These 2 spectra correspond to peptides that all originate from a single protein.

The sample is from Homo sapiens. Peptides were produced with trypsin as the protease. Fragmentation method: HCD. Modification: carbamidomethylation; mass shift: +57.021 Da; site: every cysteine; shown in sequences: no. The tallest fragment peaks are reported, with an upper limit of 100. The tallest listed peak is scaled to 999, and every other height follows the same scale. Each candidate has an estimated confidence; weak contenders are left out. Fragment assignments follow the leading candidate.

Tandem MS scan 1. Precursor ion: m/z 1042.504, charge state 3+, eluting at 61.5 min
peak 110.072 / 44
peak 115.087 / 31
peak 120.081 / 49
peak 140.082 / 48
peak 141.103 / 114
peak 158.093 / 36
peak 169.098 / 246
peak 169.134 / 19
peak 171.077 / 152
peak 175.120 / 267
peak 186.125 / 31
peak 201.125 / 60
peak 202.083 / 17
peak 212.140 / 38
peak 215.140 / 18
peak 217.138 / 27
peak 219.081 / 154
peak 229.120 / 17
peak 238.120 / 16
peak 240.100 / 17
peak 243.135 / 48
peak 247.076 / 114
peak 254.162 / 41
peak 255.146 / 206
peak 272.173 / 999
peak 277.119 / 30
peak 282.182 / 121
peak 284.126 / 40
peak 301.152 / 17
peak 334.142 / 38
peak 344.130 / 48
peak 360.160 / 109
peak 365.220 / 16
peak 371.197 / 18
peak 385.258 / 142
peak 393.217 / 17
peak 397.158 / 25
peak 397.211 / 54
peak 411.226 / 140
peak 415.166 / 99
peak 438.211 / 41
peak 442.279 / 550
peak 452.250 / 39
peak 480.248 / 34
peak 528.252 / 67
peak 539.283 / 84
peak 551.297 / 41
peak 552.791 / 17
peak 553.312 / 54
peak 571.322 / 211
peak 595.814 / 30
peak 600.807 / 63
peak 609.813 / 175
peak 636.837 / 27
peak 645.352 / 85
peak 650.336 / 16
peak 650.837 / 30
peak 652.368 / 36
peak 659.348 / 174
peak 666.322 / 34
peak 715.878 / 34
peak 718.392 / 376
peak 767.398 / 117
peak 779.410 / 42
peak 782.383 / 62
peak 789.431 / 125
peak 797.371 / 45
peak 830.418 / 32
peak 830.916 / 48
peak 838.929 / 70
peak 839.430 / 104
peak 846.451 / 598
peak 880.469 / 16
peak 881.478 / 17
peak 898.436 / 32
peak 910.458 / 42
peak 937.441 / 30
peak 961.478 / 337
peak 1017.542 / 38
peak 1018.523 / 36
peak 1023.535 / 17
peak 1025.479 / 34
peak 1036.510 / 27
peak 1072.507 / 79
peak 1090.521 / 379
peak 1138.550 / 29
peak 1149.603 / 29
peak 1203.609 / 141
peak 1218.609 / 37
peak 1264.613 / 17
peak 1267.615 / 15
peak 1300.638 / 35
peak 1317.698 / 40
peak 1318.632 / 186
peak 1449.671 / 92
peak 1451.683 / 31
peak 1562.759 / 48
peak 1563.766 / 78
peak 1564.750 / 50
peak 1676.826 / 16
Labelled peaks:
m/z 110.072: immonium H
m/z 120.081: immonium F
m/z 141.103: internal PA-CO
m/z 158.093: y1-NH3
m/z 169.098: internal PA
m/z 175.120: y1
m/z 201.125: internal LD-CO
m/z 202.083: internal SN
m/z 215.140: internal LE-CO
m/z 219.081: a2
m/z 229.120: internal LD
m/z 243.135: internal LE
m/z 247.076: b2
m/z 254.162: y2-H2O
m/z 255.146: y2-NH3
m/z 272.173: y2
m/z 277.119: internal FE
m/z 282.182: internal PAL
m/z 301.152: internal SNV
m/z 334.142: internal FEG
m/z 344.130: b3
m/z 360.160: internal LMD
m/z 371.197: internal LEQ
m/z 385.258: y3
m/z 397.158: b4-H2O
m/z 397.211: internal EGLP
m/z 411.226: internal PALE
m/z 415.166: b4
m/z 438.211: internal HSNV
m/z 442.279: y4
m/z 528.252: b5
m/z 539.283: internal PALEQ
m/z 553.312: y5-H2O
m/z 571.322: y5
m/z 652.368: internal PALEQL
m/z 718.392: y6
m/z 782.383: b14^2+
m/z 789.431: y7
m/z 838.929: b15^2+
m/z 839.430: b15^2+ 13C
m/z 846.451: y8
m/z 898.436: b8
m/z 961.478: y9
m/z 1036.510: parent-H2O^3+
m/z 1072.507: y10-H2O
m/z 1090.521: y10
m/z 1203.609: y11
m/z 1318.632: y12
m/z 1449.671: y13
m/z 1562.759: y14
m/z 1563.766: b14
m/z 1676.826: b15
Interpretation: DMPALEQLDLHSNVLMDIEDGAFEGLPR (very strong, 99%)

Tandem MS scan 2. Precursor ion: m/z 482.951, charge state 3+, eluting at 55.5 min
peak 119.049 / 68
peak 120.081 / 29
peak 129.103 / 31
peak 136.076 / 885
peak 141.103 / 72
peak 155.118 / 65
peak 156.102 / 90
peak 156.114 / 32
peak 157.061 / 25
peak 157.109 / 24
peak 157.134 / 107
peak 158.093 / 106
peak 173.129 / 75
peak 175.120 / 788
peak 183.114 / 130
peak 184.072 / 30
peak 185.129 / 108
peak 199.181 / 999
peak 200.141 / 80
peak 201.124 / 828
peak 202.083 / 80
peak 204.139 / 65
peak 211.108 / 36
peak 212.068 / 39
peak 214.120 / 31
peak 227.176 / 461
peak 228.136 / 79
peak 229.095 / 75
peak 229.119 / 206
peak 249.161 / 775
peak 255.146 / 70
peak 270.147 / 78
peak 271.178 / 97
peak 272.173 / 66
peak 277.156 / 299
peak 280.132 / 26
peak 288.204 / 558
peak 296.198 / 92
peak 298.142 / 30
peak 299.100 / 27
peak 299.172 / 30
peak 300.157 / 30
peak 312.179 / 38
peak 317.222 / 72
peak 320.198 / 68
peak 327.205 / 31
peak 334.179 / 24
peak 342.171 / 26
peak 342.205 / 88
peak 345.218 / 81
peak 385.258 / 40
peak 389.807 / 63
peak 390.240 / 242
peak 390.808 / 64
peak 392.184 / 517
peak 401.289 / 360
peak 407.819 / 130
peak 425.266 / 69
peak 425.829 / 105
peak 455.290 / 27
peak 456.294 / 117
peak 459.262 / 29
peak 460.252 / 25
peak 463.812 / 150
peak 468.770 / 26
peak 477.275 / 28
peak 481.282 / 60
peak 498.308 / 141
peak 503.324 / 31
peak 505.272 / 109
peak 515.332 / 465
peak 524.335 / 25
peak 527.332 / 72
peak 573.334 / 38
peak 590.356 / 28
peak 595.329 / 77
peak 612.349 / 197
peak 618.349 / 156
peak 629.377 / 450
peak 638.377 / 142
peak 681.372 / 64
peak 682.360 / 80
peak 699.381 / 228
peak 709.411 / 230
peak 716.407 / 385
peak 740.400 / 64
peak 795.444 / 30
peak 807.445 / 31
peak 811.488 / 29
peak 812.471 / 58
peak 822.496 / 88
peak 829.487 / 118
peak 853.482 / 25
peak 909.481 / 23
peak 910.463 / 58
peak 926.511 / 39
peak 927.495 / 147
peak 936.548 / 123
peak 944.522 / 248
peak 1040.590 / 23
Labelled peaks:
m/z 136.076: immonium Y
m/z 157.109: y1-H2O
m/z 158.093: y1-NH3
m/z 173.129: internal LS-CO
m/z 175.120: y1
m/z 183.114: internal LS-H2O
m/z 184.072: internal SN-H2O
m/z 199.181: a2
m/z 200.141: internal NL-CO
m/z 201.124: internal LS
m/z 202.083: internal SN
m/z 227.176: b2
m/z 228.136: internal NL
m/z 229.095: internal NN
m/z 229.119: internal LN[+0.9840]
m/z 249.161: internal IY-CO
m/z 271.178: y2-NH3
m/z 277.156: internal IY
m/z 288.204: y2
m/z 342.205: internal LN[+0.9840]L
m/z 390.240: b3
m/z 392.184: internal YLN[+0.9840]
m/z 401.289: y3
m/z 477.275: parent-NH3^3+
m/z 498.308: y4-NH3
m/z 503.324: b4
m/z 515.332: y4
m/z 590.356: a5
m/z 612.349: y5-NH3
m/z 618.349: b5
m/z 629.377: y5
m/z 699.381: y6-NH3
m/z 716.407: y6
m/z 811.488: y7-H2O
m/z 812.471: y7-NH3
m/z 829.487: y7
m/z 926.511: y8-H2O
m/z 927.495: y8-NH3
m/z 944.522: y8
Interpretation: LIYLN[+0.9840]LSNNLIR (very strong, 99%)

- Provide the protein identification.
  Transforming growth factor beta activator LRRC32 (LRRC32, Q14392).

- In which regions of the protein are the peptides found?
  DMPALEQLDLHSNVLMDIEDGAFEGLPR (171-198), LIYLNLSNNLIR (267-278).

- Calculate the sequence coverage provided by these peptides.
  40 of 662 residues covered (6%).